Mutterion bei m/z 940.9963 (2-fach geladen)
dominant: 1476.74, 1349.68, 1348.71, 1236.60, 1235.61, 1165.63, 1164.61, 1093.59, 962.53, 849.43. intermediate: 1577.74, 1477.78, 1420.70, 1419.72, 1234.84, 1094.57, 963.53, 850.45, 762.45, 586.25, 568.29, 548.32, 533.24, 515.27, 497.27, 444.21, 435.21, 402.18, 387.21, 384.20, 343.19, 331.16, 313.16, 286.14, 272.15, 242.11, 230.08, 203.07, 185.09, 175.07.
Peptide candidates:
* AMTTGAIAAMLSTILYSR[+10.0083] (0.99)
Modifications: a heavy SILAC label on R18
Precursor error: +0.3 ppm
Intensity explained: 88%
Bond coverage: 14 of 17
Protein match: Proteasome subunit beta type-1 (PSMB1, P20618)
Measured neutral mass: 1879.978 Da
Residues the ladder does not order: A1-M2, T13-I14, S17-R18
Identified fragments: y11 (1235.61) | y10 (1164.61) | y11+i (1236.60) | y9 (1093.59) | y12 (1348.71) | y10+i (1165.63) | y7 (849.43) | y8 (962.53) | y12+i (1349.68) | y14 (1476.74) | b6-18 (515.27) | y1 or b2-18 (185.09) | y9+i (1094.57) | y14+i (1477.78) | y13 (1419.72) | y4 (548.32) | y8+i (963.53) | a2 (175.07) | y6 (762.45) | b6 (533.24) | y3 (435.21) | y2 (272.15) | b2 (203.07) | b5-18 (444.21) | y13+i (1420.70) | b4-18 (387.21) | y7+i (850.45) | b3-18 (286.14) | y15 (1577.74)

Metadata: Sample from Homo sapiens. What were the spectra measured on? Orbitrap Fusion. MS2 resolution: low (0.5 m/z tolerance).